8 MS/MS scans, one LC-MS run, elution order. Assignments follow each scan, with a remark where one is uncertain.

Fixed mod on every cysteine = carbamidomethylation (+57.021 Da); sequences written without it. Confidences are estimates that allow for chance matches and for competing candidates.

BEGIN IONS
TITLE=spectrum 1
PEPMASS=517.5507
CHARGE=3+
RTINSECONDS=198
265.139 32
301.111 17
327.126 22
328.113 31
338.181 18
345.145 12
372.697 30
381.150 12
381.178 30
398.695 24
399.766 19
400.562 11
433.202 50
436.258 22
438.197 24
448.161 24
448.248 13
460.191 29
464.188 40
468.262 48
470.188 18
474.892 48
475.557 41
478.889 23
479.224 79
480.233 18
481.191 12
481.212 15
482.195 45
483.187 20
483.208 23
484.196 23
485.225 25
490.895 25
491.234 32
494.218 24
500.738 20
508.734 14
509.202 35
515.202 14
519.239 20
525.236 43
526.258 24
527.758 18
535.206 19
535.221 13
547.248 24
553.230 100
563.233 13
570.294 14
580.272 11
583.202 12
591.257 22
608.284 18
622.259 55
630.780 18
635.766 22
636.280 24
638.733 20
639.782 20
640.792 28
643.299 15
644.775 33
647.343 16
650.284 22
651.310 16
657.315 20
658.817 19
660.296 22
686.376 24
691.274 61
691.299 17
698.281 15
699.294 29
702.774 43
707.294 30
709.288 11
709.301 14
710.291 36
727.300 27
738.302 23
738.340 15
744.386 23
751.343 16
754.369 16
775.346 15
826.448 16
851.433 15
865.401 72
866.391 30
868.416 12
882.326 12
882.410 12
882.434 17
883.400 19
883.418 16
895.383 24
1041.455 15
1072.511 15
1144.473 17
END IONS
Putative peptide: HQDTASS(+79.97)PKDQEK
Assignment confidence: 65%
Lower-ranked matches: HQDTAS(+79.97)SPKDQEK - 30%
Explained peaks, assuming the first: 519.239: y4, 647.343: y5, 744.386: y6, 372.697: y6++, 707.294: y12++, 381.150: b3, 482.195: b4, 553.230: b5, 702.774: b12++, 1072.511: y10-H3PO4, 698.281: y12-H2O++, 464.188: b4-H2O, 535.221: b5-H2O, 622.259: b6-H2O, 709.288: b7-H3PO4, 525.236: b10-H3PO4++

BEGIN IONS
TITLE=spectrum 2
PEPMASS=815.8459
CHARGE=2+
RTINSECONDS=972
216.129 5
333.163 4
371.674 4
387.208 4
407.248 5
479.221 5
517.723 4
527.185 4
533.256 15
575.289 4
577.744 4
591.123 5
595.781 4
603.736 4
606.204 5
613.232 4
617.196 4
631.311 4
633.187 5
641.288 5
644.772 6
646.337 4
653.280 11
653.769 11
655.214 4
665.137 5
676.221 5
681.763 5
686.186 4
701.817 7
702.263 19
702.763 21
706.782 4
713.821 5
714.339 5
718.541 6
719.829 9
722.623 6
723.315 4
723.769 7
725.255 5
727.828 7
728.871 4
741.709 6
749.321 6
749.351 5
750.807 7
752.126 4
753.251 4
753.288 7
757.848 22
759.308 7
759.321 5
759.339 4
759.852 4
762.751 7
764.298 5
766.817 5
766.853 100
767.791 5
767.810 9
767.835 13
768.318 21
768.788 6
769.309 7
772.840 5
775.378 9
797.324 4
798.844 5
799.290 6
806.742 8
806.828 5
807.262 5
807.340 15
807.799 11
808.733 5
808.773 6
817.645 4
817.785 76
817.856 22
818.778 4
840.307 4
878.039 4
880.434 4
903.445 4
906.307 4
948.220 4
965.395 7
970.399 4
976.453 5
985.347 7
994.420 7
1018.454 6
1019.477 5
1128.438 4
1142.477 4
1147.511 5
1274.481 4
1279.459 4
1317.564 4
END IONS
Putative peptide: S(+79.97)KSTEDGAELEEQK
Assignment confidence: 50%
Lower-ranked matches: SKS(+79.97)TEDGAELEEQK - 30%; SKST(+79.97)EDGAELEEQK - 10%
Explained peaks, assuming the first: 533.256: y4, 646.337: y5, 775.378: y6, 903.445: y8, 1018.454: y9, 1147.511: y10, 613.232: b5, 985.347: b9, 1317.564: y12-H2O, 766.853: precursor-H3PO4++, 806.828: precursor-H2O++, 807.340: precursor-NH3++

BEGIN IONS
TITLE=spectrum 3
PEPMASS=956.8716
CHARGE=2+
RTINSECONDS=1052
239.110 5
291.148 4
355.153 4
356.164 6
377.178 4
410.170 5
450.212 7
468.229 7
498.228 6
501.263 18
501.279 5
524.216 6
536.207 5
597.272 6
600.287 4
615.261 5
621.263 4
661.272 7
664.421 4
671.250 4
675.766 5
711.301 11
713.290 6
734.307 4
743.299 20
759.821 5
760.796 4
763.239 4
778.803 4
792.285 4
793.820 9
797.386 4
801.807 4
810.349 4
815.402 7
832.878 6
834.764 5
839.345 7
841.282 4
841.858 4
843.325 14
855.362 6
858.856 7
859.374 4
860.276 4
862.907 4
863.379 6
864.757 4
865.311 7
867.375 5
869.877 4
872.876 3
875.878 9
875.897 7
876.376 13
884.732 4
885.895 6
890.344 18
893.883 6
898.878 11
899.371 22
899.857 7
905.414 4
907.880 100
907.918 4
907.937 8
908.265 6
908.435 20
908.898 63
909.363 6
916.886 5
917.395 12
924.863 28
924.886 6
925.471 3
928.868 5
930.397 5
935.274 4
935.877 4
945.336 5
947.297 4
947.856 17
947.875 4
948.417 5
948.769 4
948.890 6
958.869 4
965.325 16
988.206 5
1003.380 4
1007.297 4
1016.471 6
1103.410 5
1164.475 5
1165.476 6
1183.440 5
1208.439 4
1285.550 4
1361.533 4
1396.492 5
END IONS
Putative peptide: DLTHS(+79.97)DSESSLHM(+15.99)SDR
Assignment confidence: 95%
Formula: C71H114N23O35PS
Theoretical neutral mass: 1911.7306 Da
Residues whose order the peaks leave open: L2-T3, H4-D6, S7-E8, S9-L11, S14-R16
Explained peaks: 377.178: y3, 524.216: y4, 661.272: y5, 948.417: y8, 1164.475: y10, 792.285: y13++, 899.371: y15++, 965.325: b8, 597.272: y5-CH4SO, 797.386: y7-CH4SO, 930.397: y8-H2O, 743.299: y13-H3PO4++, 793.820: y14-H3PO4++, 890.344: y15-H2O++, 947.297: b8-H2O, 907.880: precursor-H3PO4++, 947.875: precursor-H2O++, 1165.476: y10 13C

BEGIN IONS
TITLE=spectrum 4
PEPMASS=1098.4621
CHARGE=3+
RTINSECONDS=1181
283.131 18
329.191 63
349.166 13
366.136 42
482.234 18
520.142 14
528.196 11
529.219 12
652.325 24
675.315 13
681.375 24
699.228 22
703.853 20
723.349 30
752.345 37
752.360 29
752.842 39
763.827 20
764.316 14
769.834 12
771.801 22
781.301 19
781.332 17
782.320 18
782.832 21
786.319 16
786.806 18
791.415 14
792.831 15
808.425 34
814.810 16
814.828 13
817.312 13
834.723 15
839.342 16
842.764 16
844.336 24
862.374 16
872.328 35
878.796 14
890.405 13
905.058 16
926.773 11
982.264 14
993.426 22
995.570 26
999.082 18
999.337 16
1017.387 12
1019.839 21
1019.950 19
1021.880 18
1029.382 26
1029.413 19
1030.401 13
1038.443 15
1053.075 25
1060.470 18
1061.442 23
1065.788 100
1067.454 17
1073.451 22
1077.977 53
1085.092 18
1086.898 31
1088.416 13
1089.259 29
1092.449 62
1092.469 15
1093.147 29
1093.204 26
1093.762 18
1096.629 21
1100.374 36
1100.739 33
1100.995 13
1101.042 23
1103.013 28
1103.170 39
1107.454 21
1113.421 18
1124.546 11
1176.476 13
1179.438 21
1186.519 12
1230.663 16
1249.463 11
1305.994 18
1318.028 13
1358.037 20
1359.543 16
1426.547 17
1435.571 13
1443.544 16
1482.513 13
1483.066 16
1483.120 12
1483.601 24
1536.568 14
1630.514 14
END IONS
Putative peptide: LSLQHTQQNADGQEDGESERNSNSS(+79.97)GDPGR
Assignment confidence: 30%
Lower-ranked matches: LSLQHTQQNADGQEDGESERNSNS(+79.97)SGDPGR - 30%; LSLQHTQQNADGQEDGESERNS(+79.97)NSSGDPGR - 15%; LSLQHTQQNADGQEDGES(+79.97)ERNSNSSGDPGR - 10%
Explained peaks, assuming the first: 329.191: y3, 814.810: y15++, 872.328: y16++, 1029.382: y19++, 1086.898: y20++, 1179.438: y22++, 1358.037: y25++, 1426.547: y26++, 808.425: b7, 1483.066: b27++, 1113.421: y21-H2O++, 1065.788: precursor-H3PO4+++, 1092.449: precursor-H2O+++

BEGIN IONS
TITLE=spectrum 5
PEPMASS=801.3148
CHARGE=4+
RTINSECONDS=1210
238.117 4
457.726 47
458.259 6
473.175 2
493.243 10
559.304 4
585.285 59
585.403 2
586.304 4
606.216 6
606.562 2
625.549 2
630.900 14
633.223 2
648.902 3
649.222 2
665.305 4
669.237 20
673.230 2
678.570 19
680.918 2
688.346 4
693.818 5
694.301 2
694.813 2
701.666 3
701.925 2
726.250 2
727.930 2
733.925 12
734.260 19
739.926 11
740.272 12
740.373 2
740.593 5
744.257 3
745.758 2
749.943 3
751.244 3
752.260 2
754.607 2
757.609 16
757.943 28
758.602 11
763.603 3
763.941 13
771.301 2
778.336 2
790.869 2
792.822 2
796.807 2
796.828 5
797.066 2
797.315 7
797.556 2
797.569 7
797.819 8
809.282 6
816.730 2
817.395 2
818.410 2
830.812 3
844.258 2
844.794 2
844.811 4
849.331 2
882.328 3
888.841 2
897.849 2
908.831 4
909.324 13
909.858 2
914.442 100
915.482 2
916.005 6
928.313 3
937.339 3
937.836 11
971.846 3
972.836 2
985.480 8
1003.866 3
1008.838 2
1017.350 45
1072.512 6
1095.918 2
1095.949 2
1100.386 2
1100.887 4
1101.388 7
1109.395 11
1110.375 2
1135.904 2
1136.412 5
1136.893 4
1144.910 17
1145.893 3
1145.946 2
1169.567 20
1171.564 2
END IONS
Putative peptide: M(+15.99)DKHEPHQDS(+79.97)GEEAEGCPSAPEETPVDK
Assignment confidence: 90%
Formula: C126H193N36O56PS2
Theoretical neutral mass: 3201.2540 Da
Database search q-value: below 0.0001
Residues whose order the peaks leave open: M1-E5, P6-E12, E13-E15, P25-K28
Explained peaks: 458.259: y4, 559.304: y5, 688.346: y6, 817.395: y7, 914.442: y8, 457.726: y8++, 985.480: y9, 493.243: y9++, 1072.512: y10, 1169.567: y11, 585.285: y11++, 665.305: y12++, 693.818: y13++, 849.331: y23+++, 744.257: b12++, 908.831: b15++, 606.216: b15+++, 937.339: b16++, 1017.350: b17++, 678.570: b17+++, 1109.395: b19++, 739.926: b19+++, 1144.910: b20++, 763.603: b20+++, 1008.838: b17-NH3++, 1100.386: b19-H2O++, 1100.887: b19-NH3++, 1095.918: b20-H3PO4++, 1135.904: b20-H2O++, 1136.412: b20-NH3++, 796.828: precursor-H2O++++, 797.066: precursor-NH3++++, 797.315: precursor-NH3++++ 13C, 797.569: precursor-NH3++++ 13C2, 797.819: precursor-NH3++++ 13C3, 1101.388: b19-NH3++ 13C

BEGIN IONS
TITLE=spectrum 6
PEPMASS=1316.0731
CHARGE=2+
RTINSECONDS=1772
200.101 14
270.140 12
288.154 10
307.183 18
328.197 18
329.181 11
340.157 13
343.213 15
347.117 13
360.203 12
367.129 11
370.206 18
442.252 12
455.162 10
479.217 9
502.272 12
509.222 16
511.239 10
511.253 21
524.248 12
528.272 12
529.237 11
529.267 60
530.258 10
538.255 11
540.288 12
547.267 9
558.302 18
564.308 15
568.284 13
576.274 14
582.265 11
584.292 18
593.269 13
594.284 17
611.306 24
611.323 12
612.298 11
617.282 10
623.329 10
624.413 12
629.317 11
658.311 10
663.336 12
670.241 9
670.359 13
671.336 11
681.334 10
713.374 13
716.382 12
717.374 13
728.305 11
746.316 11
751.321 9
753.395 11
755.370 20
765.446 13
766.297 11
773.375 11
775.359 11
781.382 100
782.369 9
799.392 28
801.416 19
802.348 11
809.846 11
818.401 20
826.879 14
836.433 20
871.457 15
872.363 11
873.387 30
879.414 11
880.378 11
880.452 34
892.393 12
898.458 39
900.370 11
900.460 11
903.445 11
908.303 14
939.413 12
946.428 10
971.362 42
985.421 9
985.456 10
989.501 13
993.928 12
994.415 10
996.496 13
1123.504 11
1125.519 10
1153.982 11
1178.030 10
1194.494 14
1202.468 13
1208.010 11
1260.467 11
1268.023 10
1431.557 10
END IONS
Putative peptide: AQAVASTSTVPSPSQTM(+15.99)PSCTS(+79.97)PSR
Assignment confidence: 60%
Lower-ranked matches: AQAVASTSTVPSPSQTM(+15.99)PSCTSPS(+79.97)R - 25%
Explained peaks, assuming the first: 971.362: y8, 766.297: y13++, 200.101: b2, 370.206: b4, 528.272: b6, 629.317: b7, 529.267: y5-H3PO4, 873.387: y8-H3PO4, 1208.010: y23-NH3++, 511.253: b6-NH3, 611.323: b7-H2O, 612.298: b7-NH3, 799.392: b9-H2O, 898.458: b10-H2O, 996.496: b11-NH3, 270.140: internal STV-H2O, 288.154: internal STV, 329.181: internal AVAS

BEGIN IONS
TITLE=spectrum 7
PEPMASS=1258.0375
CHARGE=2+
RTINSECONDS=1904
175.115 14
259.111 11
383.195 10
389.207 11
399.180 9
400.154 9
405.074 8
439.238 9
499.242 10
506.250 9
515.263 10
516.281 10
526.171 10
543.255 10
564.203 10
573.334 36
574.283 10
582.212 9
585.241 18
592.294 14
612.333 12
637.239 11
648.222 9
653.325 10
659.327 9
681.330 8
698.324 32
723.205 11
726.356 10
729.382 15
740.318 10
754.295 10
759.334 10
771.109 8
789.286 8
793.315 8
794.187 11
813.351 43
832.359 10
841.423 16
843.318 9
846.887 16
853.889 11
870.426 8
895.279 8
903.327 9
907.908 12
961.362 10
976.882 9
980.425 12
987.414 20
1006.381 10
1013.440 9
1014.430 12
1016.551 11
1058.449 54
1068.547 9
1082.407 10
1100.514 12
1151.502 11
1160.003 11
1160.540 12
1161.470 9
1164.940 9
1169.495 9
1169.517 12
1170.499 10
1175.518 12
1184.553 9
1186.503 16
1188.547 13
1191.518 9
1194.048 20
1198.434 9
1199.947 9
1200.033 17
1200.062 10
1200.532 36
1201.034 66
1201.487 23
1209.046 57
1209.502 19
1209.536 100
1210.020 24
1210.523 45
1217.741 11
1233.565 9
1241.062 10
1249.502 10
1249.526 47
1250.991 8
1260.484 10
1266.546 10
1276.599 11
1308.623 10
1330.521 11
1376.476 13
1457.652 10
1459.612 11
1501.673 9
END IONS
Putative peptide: HTGMASIDSSAPETTSDSS(+79.97)PTLSR
Assignment confidence: 75%
Lower-ranked matches: HTGMASIDSSAPETTSDS(+79.97)SPTLSR - 10%
Explained peaks, assuming the first: 175.115: y1, 573.334: y5, 585.241: b6, 698.324: b7, 813.351: b8, 987.414: b10, 1058.449: b11, 729.382: y7-H3PO4, 1209.046: precursor-H3PO4++, 1249.526: precursor-NH3++

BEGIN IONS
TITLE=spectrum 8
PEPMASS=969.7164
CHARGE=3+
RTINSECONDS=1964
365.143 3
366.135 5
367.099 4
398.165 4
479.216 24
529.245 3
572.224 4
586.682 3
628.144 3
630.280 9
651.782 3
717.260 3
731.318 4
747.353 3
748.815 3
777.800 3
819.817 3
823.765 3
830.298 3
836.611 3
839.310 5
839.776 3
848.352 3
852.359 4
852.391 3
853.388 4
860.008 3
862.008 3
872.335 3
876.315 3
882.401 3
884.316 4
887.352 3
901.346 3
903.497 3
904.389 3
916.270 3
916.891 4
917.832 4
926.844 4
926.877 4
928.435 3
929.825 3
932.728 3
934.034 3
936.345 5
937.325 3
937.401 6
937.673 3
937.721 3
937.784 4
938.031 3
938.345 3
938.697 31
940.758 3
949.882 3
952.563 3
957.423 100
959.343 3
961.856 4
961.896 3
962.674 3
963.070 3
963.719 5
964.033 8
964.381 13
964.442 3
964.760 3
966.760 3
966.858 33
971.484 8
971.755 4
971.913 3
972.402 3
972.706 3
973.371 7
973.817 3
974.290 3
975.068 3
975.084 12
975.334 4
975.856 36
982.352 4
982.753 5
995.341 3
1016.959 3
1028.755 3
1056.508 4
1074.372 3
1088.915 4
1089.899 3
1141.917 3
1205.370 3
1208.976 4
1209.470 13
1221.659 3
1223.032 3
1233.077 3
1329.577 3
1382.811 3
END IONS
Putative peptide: ANT(+79.97)PDS(+79.97)DITEKTEDSSVPETPDNER
Assignment confidence: 75%
Lower-ranked matches: ANT(+79.97)PDSDITEKTEDS(+79.97)SVPETPDNER - 5%
Explained peaks, assuming the first: 630.280: y5, 731.318: y6, 957.423: y8, 479.216: y8++, 1056.508: y9, 852.391: y15++, 367.099: b3, 974.290: b8, 717.260: b12++, 839.310: b14++, 975.856: b17++, 1088.915: b19++, 876.315: b8-H3PO4, 830.298: b14-H2O++, 917.832: b16-NH3++, 926.877: b17-H3PO4++, 966.858: b17-H2O++, 963.719: precursor-H2O+++, 964.033: precursor-NH3+++

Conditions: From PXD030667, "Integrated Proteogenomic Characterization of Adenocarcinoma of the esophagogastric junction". Biological source: Homo sapiens. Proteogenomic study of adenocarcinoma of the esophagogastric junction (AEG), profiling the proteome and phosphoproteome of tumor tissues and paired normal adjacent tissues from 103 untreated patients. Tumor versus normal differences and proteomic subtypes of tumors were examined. The peptides come from proteins digested with trypsin. The instrument in this experiment was autoflex.